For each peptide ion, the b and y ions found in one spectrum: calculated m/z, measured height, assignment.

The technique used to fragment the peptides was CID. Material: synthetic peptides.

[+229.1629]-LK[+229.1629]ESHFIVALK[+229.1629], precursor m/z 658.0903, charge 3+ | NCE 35
BEGIN PEAKS
376.276 (17.0) = y1
415.281 (9.0) = b3²⁺
458.797 (5.0) = b4²⁺
489.360 (23.0) = y2
527.326 (60.0) = b5²⁺
528.842 (1.0) = y7²⁺
560.397 (32.0) = y3
572.358 (2.0) = y8²⁺
600.861 (100.0) = b6²⁺
636.879 (2.0) = y9²⁺
657.403 (2.0) = b7²⁺
659.465 (12.0) = y4
706.937 (32.0) = b8²⁺
742.456 (23.0) = b9²⁺
772.549 (22.0) = y5
798.997 (10.0) = b10²⁺
815.508 (3.0) = y10²⁺
829.555 (5.0) = b3
916.587 (2.0) = b4
919.618 (10.0) = y6
1053.646 (2.0) = b5
1056.677 (1.0) = y7
1143.709 (2.0) = y8
END PEAKS

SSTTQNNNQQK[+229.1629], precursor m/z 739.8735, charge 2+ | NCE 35
BEGIN PEAKS
376.276 (71.0) = y1
377.167 (29.0) = b4
504.334 (70.0) = y2
505.225 (17.0) = b5
602.318 (41.0) = y8²⁺
619.268 (25.0) = b6
632.393 (41.0) = y3
652.841 (38.0) = y9²⁺
696.357 (22.0) = y10²⁺
733.311 (4.0) = b7
746.436 (19.0) = y4
847.354 (6.0) = b8
860.479 (46.0) = y5
974.522 (100.0) = y6
975.413 (37.0) = b9
1103.471 (13.0) = b10
END PEAKS

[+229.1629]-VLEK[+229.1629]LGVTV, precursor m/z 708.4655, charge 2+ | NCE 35
BEGIN PEAKS
329.239 (11.0) = b1
442.323 (6.0) = b2
464.815 (12.0) = b4²⁺
521.357 (15.0) = b5²⁺
549.868 (43.0) = b6²⁺
571.365 (12.0) = b3
599.402 (100.0) = b7²⁺
649.926 (50.0) = b8²⁺
845.566 (11.0) = y6
928.623 (3.0) = b4
974.608 (7.0) = y7
1041.707 (3.0) = b5
1087.692 (17.0) = y8
1098.729 (2.0) = b6
1197.797 (2.0) = b7
END PEAKS

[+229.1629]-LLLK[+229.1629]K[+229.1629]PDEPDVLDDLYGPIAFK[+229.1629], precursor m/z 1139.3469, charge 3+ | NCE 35
BEGIN PEAKS
343.254 (6.5) = b1
376.276 (33.7) = y1
402.763 (2.2) = y5²⁺
431.273 (1.1) = y6²⁺
456.338 (10.9) = b2
512.805 (3.3) = y7²⁺
523.344 (8.7) = y2
569.422 (7.6) = b3
594.381 (13.0) = y3
626.861 (5.4) = y9²⁺
642.473 (22.8) = b5²⁺
684.374 (6.5) = y10²⁺
690.999 (5.4) = b6²⁺
707.465 (7.6) = y4
740.916 (9.8) = y11²⁺
748.513 (100.0) = b7²⁺
790.450 (18.5) = y12²⁺
804.518 (38.0) = y5
813.034 (41.3) = b8²⁺
847.964 (15.2) = y13²⁺
861.540 (39.1) = y6
896.490 (20.7) = y14²⁺
919.074 (57.6) = b10²⁺
926.680 (23.9) = b4
961.011 (2.2) = y15²⁺
968.608 (15.2) = b11²⁺
1018.525 (26.1) = y16²⁺
1024.603 (34.8) = y7
1025.150 (37.0) = b12²⁺
1067.051 (35.9) = y17²⁺
1082.663 (73.9) = b13²⁺
1140.177 (3.3) = b14²⁺
1196.719 (21.7) = b15²⁺
1245.680 (5.4) = y18²⁺
1252.714 (27.2) = y9
1278.251 (23.9) = b16²⁺
1283.938 (13.0) = b5
1306.761 (29.3) = b17²⁺
1367.741 (10.9) = y10
1380.991 (4.3) = b6
1411.830 (13.0) = b19²⁺
1424.309 (2.2) = y19²⁺
1480.825 (15.2) = y11
1496.018 (13.0) = b7
1520.883 (10.9) = b21²⁺
1579.893 (18.5) = y12
1625.061 (7.6) = b8
1694.920 (6.5) = y13
1791.973 (5.4) = y14
1837.140 (5.4) = b10
1921.016 (17.4) = y15
1936.209 (1.1) = b11
END PEAKS

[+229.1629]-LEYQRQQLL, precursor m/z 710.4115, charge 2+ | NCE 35
BEGIN PEAKS
245.186 (2.0) = y2
343.254 (17.0) = b1
460.264 (22.0) = b5²⁺
472.297 (46.0) = b2
524.293 (16.0) = b6²⁺
588.322 (100.0) = b7²⁺
635.360 (24.0) = b3
644.864 (80.0) = b8²⁺
657.404 (10.0) = y5
763.419 (37.0) = b4
785.463 (10.0) = y6
919.520 (13.0) = b5
948.526 (54.0) = y7
1047.578 (4.0) = b6
1077.569 (46.0) = y8
1175.637 (5.0) = b7
END PEAKS

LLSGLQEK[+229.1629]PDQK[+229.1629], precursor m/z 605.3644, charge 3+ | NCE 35
BEGIN PEAKS
227.175 (2.0) = b2
314.207 (2.0) = b3
358.711 (12.0) = y4²⁺
371.229 (3.0) = b4
376.276 (8.0) = y1
484.313 (12.0) = b5
504.334 (12.0) = y2
537.340 (32.0) = y5²⁺
549.840 (80.0) = b8²⁺
598.366 (1.0) = b9²⁺
612.372 (2.0) = b6
619.361 (3.0) = y3
655.880 (5.0) = b10²⁺
665.890 (35.0) = y7²⁺
716.414 (100.0) = y4
719.909 (3.0) = b11²⁺
722.432 (5.0) = y8²⁺
741.414 (4.0) = b7
750.943 (11.0) = y9²⁺
794.459 (53.0) = y10²⁺
1098.672 (3.0) = b8
END PEAKS

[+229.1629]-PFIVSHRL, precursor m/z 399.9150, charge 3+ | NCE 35
BEGIN PEAKS
213.135 (8.0) = y3²⁺
256.651 (27.0) = y4²⁺
288.203 (6.0) = y2
306.185 (14.0) = y5²⁺
362.727 (55.0) = y6²⁺
425.262 (22.0) = y3
455.771 (1.0) = b6²⁺
512.294 (100.0) = y4
533.822 (4.0) = b7²⁺
587.375 (81.0) = b3
611.362 (16.0) = y5
686.444 (14.0) = b4
773.476 (1.0) = b5
END PEAKS

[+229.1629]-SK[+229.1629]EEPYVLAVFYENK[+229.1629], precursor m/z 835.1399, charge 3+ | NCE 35
BEGIN PEAKS
376.276 (5.0) = y1
402.255 (2.0) = b3²⁺
465.250 (2.0) = y5²⁺
466.776 (7.0) = b4²⁺
490.319 (16.0) = y2
514.784 (1.0) = y6²⁺
596.834 (7.0) = b6²⁺
619.361 (21.0) = y3
646.369 (17.0) = b7²⁺
702.911 (21.0) = b8²⁺
737.911 (3.0) = y10²⁺
738.429 (60.0) = b9²⁺
782.425 (33.0) = y4
786.437 (1.0) = y11²⁺
787.963 (100.0) = b10²⁺
803.503 (21.0) = b3
861.498 (38.0) = b11²⁺
929.493 (42.0) = y5
932.545 (3.0) = b4
943.029 (18.0) = b12²⁺
1007.551 (27.0) = b13²⁺
1028.561 (15.0) = y6
1029.598 (8.0) = b5
1064.572 (10.0) = b14²⁺
1099.599 (8.0) = y7
1192.661 (1.0) = b6
1212.683 (4.0) = y8
1291.730 (2.0) = b7
1404.814 (2.0) = b8
1475.851 (2.0) = b9
1571.867 (2.0) = y11
END PEAKS

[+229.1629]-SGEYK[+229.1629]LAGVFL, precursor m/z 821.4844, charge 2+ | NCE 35
BEGIN PEAKS
317.202 (2.0) = b1
503.266 (8.0) = b3
506.297 (2.0) = y5
512.297 (10.0) = b5²⁺
568.839 (11.0) = b6²⁺
570.355 (3.0) = y8²⁺
604.358 (22.0) = b7²⁺
619.381 (4.0) = y6
632.869 (45.0) = b8²⁺
634.876 (5.0) = y9²⁺
663.387 (3.0) = y10²⁺
666.330 (4.0) = b4
682.403 (100.0) = b9²⁺
755.937 (80.0) = b10²⁺
976.639 (7.0) = y7
1023.588 (6.0) = b5
1136.672 (3.0) = b6
1139.703 (6.0) = y8
1207.709 (3.0) = b7
1264.730 (2.0) = b8
1325.767 (2.0) = y10
1363.799 (2.0) = b9
END PEAKS

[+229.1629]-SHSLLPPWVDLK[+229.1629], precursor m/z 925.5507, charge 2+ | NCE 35
BEGIN PEAKS
317.202 (2.0) = b1
376.276 (5.0) = y1
454.261 (4.0) = b2
489.360 (19.0) = y2
541.293 (9.0) = b3
542.324 (4.0) = y7²⁺
604.387 (5.0) = y3
654.377 (30.0) = b4
655.408 (12.0) = y9²⁺
703.455 (3.0) = y4
737.916 (1.0) = b11²⁺
767.461 (80.0) = b5
864.514 (3.0) = b6
889.534 (5.0) = y5
986.587 (6.0) = y6
1083.640 (100.0) = y7
1147.646 (1.0) = b8
1196.724 (9.0) = y8
1246.715 (2.0) = b9
1309.808 (2.0) = y9
1361.741 (8.0) = b10
1396.840 (3.0) = y10
1474.826 (2.0) = b11
END PEAKS

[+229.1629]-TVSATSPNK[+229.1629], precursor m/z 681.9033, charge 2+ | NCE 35
BEGIN PEAKS
331.218 (34.0) = b1
376.276 (32.0) = y1
423.748 (2.0) = y6²⁺
430.286 (34.0) = b2
467.264 (2.0) = y7²⁺
490.319 (9.0) = y2
517.318 (39.0) = b3
587.371 (100.0) = y3
588.355 (48.0) = b4
674.403 (37.0) = y4
689.403 (25.0) = b5
775.451 (57.0) = y5
776.435 (57.0) = b6
846.488 (29.0) = y6
873.488 (2.0) = b7
933.520 (73.0) = y7
987.531 (11.0) = b8
1032.589 (42.0) = y8
END PEAKS

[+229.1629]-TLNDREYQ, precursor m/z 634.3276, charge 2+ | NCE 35
BEGIN PEAKS
310.140 (10.3) = y2
331.218 (12.6) = b1
355.659 (3.4) = y5²⁺
415.240 (27.6) = b5²⁺
439.182 (4.6) = y3
444.302 (11.5) = b2
479.761 (40.2) = b6²⁺
558.345 (13.8) = b3
561.293 (83.9) = b7²⁺
595.283 (94.2) = y4
673.372 (100.0) = b4
710.310 (4.6) = y5
824.353 (13.8) = y6
829.473 (2.3) = b5
937.437 (20.7) = y7
958.516 (1.1) = b6
1121.579 (6.9) = b7
END PEAKS

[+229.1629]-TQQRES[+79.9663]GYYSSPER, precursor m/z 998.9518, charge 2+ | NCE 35
BEGIN PEAKS
331.218 (2.0) = b1
401.214 (10.0) = y3
459.276 (3.0) = b2
488.246 (10.0) = y4
575.278 (6.0) = y5
587.335 (4.0) = b3
738.342 (12.0) = y6
743.436 (10.0) = b4
755.332 (1.0) = b10²⁺
769.817 (3.0) = y12²⁺
798.848 (2.0) = b11²⁺
833.846 (1.0) = y13²⁺
872.479 (51.0) = b5
901.405 (28.0) = y7
911.896 (7.0) = b13²⁺
958.427 (100.0) = y8
1039.477 (1.0) = b6
1096.499 (1.0) = b7
1125.425 (11.0) = y9
1254.467 (1.0) = y10
1259.562 (6.0) = b8
1410.569 (2.0) = y11
1422.625 (6.0) = b9
1596.689 (1.0) = b11
1666.686 (2.0) = y13
1822.785 (8.0) = b13
END PEAKS

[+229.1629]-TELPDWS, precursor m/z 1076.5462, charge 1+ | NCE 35
BEGIN PEAKS
331.218 (3.0) = b1
460.260 (34.0) = b2
504.209 (2.0) = y4
573.345 (48.0) = b3
617.293 (1.0) = y5
670.397 (2.0) = b4
785.424 (100.0) = b5
971.504 (60.0) = b6
END PEAKS